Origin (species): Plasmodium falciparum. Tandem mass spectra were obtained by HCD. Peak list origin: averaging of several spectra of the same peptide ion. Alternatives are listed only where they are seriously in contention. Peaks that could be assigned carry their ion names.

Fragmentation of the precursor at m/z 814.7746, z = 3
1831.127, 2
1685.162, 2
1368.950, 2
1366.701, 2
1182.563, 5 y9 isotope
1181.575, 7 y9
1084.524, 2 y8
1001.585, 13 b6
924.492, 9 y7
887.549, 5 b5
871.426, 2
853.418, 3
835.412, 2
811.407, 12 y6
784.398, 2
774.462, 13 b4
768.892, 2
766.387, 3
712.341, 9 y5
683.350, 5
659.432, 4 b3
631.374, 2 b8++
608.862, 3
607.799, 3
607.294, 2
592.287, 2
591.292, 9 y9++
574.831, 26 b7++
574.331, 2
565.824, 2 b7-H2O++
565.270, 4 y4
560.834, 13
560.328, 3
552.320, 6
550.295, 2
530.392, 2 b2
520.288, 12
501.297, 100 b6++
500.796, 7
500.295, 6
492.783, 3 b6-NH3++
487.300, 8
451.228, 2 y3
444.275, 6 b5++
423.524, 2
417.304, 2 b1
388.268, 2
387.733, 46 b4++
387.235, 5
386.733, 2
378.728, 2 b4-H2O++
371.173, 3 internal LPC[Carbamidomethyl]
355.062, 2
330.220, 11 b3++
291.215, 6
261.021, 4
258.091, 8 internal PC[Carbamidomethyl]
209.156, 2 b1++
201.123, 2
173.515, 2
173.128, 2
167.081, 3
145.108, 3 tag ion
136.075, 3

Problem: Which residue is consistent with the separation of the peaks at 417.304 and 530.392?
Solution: Here the gap is 113.088, a match for leucine or isoleucine (L/I) with its residue mass of 113.084.

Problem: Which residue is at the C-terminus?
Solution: That is arginine (R).

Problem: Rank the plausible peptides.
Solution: [iTRAQ4plex]-K[iTRAQ4plex]LEDINFLPC[Carbamidomethyl]IVFNFER 99%

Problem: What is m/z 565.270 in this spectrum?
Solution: The signal at m/z 565.270 corresponds to y4, namely the last 4 residues (NFER), charge 1+.